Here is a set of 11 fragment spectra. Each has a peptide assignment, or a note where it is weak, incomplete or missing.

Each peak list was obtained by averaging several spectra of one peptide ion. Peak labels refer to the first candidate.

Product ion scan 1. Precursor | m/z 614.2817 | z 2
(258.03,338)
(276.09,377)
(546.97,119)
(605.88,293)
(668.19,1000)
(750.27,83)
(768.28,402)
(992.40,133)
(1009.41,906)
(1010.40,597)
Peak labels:
ion	m/z
y2 +EK	276.09
y5 +YND	668.19
y8 +EIV	1009.41
y2-H2O	258.03
y6-NH3	750.27
y8-NH3	992.40
y8 13C	1010.40
First choice: AM(ox)EIVYNDEK
Chance of being right: 0.90
Modified residues: oxidation on M2

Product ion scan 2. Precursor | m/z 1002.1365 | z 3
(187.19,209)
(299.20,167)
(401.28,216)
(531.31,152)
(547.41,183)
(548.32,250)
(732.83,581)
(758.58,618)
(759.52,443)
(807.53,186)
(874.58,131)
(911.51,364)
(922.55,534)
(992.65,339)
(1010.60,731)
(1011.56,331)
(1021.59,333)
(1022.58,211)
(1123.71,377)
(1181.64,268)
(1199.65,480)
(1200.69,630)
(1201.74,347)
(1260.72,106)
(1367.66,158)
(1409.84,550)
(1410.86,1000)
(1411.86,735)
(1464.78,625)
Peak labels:
ion	m/z
y3^2 +LLK	187.19
y5 +SS	547.41
y7 +EM	807.53
y8 +D	922.55
y9 +V	1021.59
y10 +C(cam)	1181.64
y12 +DA	1367.66
y13 +P	1464.78
y13^2	732.83
b4	401.28
b8	911.51
b9 +V	1010.60
b10 +I	1123.71
b19^2	992.65
b9 13C	1011.56
y9 13C	1022.58
First choice: ESLALHEMVISSGGEPDAC(cam)VDEMSSLLK
Chance of being right: 0.90
Modified residues: carbamidomethylation on C19

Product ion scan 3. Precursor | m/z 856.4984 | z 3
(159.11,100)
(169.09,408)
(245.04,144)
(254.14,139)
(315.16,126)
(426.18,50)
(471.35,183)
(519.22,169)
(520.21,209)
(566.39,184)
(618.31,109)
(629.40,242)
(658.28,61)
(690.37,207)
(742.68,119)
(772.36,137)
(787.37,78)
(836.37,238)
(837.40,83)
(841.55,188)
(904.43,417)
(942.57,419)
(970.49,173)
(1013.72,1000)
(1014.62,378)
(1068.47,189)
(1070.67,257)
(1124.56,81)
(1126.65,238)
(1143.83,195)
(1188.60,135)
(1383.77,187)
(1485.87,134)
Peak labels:
ion	m/z
y5	629.40
y5^2	315.16
y7 +LV	841.55
y8 +T	942.57
y10 +LA	1126.65
y13 +GEA	1383.77
y14^2 +T	742.68
y21^2	1143.83
b2 +AP	169.09
b9	970.49
a3	254.14
y9 or y19^2	1013.72
b23-NH3^2 or b23-H2O^2	1188.60
First choice: APLFIIAEDITGEALATLVVNKLR
Chance of being right: 0.90
Modified residues: none

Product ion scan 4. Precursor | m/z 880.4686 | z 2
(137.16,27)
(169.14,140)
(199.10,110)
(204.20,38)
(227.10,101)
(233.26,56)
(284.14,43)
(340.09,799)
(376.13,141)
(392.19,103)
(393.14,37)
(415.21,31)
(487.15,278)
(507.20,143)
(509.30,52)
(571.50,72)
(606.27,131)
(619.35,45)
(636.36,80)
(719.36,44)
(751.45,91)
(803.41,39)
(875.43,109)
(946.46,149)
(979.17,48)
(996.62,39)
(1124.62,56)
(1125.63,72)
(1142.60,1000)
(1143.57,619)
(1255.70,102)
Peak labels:
ion	m/z
y2 +GK	204.20
y4 +ST	392.19
y5 +D	507.20
y6 +V	606.27
y7 +L	719.36
y9 +VG	875.43
y10 +A	946.46
y12 +PV	1142.60
y13 +I	1255.70
b2 +EP	227.10
y12-H2O	1124.62
y12-NH3	1125.63
y13-H2O^2	619.35
b3-H2O	340.09
b4-H2O	487.15
a2	199.10
y4 13C	393.14
y12 13C	1143.57
First choice: EPMFIPVAVGLVDSTGK
Chance of being right: 0.99
Modified residues: none

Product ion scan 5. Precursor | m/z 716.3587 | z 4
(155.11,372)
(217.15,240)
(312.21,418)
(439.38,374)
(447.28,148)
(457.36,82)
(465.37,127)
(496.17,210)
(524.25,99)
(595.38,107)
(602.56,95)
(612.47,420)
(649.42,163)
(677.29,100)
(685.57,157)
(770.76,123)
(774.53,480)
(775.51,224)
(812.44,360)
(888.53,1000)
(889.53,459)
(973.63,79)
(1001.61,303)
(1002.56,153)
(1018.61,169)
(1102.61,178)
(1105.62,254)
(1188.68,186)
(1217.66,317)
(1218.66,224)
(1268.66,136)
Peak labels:
ion	m/z
y6	774.53
y7 +N	888.53
y8 +I	1001.61
y9 +T	1102.61
y10 +D	1217.66
y13^2 +PLL	770.76
b3-H2O	312.21
a4	465.37
y6 13C	775.51
y7 13C	889.53
y8 13C	1002.56
y10 13C	1218.66
First choice: EAEYYSQRPPTPLLDTINYPVHMK
Chance of being right: 0.90
Modified residues: none

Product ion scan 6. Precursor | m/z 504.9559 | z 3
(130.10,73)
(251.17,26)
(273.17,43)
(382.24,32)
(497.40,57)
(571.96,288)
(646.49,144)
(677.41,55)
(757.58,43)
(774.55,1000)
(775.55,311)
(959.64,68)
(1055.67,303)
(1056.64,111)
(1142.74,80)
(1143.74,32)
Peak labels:
ion	m/z
y7	774.55
y10 +PAI	1055.67
y11 +S	1142.74
y11^2	571.96
y1-NH3	130.10
y3-H2O	382.24
y7-NH3	757.58
y7 13C	775.55
y10 13C	1056.64
y11 13C	1143.74
First choice: DVGVSPAIVGAFPRK
Chance of being right: 0.60
Also possible: something else, probability 0.40

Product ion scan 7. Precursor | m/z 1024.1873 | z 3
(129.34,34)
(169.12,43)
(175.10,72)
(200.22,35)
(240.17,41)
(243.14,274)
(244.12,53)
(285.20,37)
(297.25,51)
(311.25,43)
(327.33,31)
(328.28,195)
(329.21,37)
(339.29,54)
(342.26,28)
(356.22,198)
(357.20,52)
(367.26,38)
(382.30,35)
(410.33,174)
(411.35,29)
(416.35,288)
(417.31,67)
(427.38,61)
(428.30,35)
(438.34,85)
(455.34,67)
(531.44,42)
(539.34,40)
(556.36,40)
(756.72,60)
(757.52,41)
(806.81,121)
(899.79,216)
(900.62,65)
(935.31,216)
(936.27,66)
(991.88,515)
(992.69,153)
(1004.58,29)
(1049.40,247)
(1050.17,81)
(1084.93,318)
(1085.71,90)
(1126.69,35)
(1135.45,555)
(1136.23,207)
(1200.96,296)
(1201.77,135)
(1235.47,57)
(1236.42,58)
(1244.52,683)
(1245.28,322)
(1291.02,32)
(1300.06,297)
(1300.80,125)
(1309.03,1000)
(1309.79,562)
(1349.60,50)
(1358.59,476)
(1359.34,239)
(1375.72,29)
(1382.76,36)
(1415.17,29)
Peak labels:
ion	m/z
y1 +R	175.10
y3 +LQ	416.35
y4 +D	531.44
y15^2	806.81
y17^2 +GE	899.79
y18^2 +A	935.31
y19^2 +L	991.88
y20^2 +D	1049.40
y21^2 +A	1084.93
y22^2 +T	1135.45
y23^2 +M	1200.96
y24^2 +S	1244.52
y25^2 +E	1309.03
y26^2 +V	1358.59
b3 +AGN	243.14
b4 +L	356.22
b5 +V	455.34
y2-H2O	285.20
b4-NH3	339.29
b5-NH3	438.34
b28-H2O^2	1375.72
a4	328.28
a6	556.36
y25-H2O^2 or y25-NH3^2	1300.06
b4 13C	357.20
y3 13C	417.31
First choice: AGNLVESMTADLAGEVTSAAGPVRLEDLQR
Chance of being right: 0.99
Modified residues: none

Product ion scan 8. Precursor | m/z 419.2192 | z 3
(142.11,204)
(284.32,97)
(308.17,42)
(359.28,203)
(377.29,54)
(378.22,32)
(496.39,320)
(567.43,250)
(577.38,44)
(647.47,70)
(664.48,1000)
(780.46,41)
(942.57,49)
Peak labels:
ion	m/z
y3 +ALR	359.28
y4 +H	496.39
y5 +A	567.43
y5^2	284.32
y6 +P	664.48
y8 +YD	942.57
y6-NH3	647.47
First choice: DVVYDPAHALR
Chance of being right: 0.99
Modified residues: none

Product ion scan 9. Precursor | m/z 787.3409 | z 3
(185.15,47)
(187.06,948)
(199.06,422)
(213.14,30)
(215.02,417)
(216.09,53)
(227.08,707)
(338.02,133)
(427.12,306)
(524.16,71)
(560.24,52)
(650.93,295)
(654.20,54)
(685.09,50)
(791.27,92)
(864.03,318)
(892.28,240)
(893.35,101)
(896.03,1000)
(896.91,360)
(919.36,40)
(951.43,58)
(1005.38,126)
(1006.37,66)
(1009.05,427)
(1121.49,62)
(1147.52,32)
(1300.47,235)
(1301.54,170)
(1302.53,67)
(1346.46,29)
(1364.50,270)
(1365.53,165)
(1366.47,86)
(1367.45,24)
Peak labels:
ion	m/z
y6	791.27
y7 +T	892.28
y8 +L	1005.38
y11 +PM(ox)D	1364.50
y15^2	896.03
y17^2 +PE	1009.05
b2 +DV	215.02
y11-H2O	1346.46
y16-H2O^2	951.43
a2	187.06
y7 13C	893.35
y8 13C	1006.37
y11 13C	1365.53
First choice: DVEPEPEAEPM(ox)DLTDEEKDR
Chance of being right: 0.90
Modified residues: oxidation on M11

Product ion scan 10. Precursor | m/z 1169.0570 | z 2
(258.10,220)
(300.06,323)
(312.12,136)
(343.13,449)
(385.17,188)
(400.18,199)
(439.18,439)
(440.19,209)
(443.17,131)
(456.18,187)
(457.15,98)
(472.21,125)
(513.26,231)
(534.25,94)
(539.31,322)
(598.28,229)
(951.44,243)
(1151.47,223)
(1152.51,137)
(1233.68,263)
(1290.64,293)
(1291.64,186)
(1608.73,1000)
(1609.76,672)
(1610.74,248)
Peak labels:
ion	m/z
y3 +TYR	439.18
y7	951.44
y9 +SL	1151.47
y14	1608.73
b3 +AVE	300.06
a4	343.13
a5	400.18
a6	513.26
y9 13C	1152.51
y14 13C	1609.76
First choice: AVEAGISTPGMTASLSYFDTYR
Chance of being right: 0.60
Also possible: something else, probability 0.40

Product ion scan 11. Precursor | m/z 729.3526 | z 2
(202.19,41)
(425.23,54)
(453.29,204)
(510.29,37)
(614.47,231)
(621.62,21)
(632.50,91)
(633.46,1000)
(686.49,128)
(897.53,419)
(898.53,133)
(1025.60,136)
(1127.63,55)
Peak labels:
ion	m/z
y8	897.53
y9 +Q	1025.60
y11^2 +TT	614.47
y6-NH3	686.49
b12-H2O^2	633.46
a11	1127.63
y8 13C	898.53
First choice: ETTTQGHDDLGKR
Chance of being right: 0.90
Modified residues: none
Source protein: Fructose-bisphosphate aldolase, cytoplasmic isozyme (P08440)
Protein's organism: Zea mays

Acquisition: Derived from Zea mays. The spectra were recorded with HCD fragmentation. Fragments were measured at unit resolution, so match them within 0.5 m/z.